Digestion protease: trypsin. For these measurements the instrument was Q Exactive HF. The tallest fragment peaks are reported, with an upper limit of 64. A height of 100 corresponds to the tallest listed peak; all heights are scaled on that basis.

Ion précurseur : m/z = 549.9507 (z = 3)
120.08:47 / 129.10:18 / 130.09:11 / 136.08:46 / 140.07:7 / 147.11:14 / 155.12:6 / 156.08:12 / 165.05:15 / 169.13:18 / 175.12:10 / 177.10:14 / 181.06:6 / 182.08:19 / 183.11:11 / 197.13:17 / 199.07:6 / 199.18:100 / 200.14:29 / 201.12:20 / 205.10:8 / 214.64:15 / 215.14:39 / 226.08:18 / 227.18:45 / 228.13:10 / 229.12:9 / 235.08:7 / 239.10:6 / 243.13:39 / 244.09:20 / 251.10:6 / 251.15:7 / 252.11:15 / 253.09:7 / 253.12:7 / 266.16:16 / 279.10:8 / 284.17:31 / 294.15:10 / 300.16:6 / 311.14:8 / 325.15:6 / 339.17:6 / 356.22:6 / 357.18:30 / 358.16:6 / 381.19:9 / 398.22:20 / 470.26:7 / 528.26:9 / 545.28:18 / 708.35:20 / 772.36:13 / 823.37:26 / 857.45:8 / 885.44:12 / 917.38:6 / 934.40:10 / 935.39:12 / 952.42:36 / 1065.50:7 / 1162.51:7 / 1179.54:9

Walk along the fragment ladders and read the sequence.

At charge 3+, a precursor m/z of 549.9507 gives a neutral mass of 1646.830 Da.

y series, reading in from the C-terminus, initial value water plus a proton (19.018):
y1 147.11: +128.09 = K
y2 284.17: +137.06 = H
y3 398.22: +114.05 = N
y4 545.28: +147.06 = F
y5 708.35: +163.07 = Y
y6 823.37: +115.02 = D
y7 952.42: +129.05 = E
y8 1065.50: +113.08 = L/I
y9 1179.54: +114.04 = N
Last y ion to MH+: 468.30 = residues left unassigned

Sequence with mass gaps: [gap 468.30]NLEDYFNHK. I and L are not distinguished.

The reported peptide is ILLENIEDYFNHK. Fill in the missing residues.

- ILLE: calculated 468.295, observed 468.30
Calculated mass 1646.830 Da; observed 1646.830 Da.

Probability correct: 99%
Ion assignments: {"147.11": "y1", "284.17": "y2", "398.22": "y3", "545.28": "y4", "708.35": "y5", "823.37": "y6", "952.42": "y7", "1065.50": "y8", "1179.54": "y9", "227.18": "b2", "129.10": "y1-18", "130.09": "y1-17", "266.16": "y2-18", "381.19": "y3-17", "528.26": "y4-17", "934.40": "y7-18", "935.39": "y7-17", "1162.51": "y9-17", "199.18": "a2", "200.14": "int(NI-28)", "215.14": "int(LE-28)", "226.08": "int(EN-18)", "228.13": "int(NI)", "243.13": "int(LE)", "244.09": "int(EN)", "251.10": "int(DY-28)", "252.11": "int(NH)", "279.10": "int(DY)", "311.14": "int(YF)", "339.17": "int(LEN-18)", "356.22": "int(LLE)", "357.18": "int(LEN)", "358.16": "int(IED)", "470.26": "int(LLEN)", "120.08": "imm(F)", "136.08": "imm(Y)"}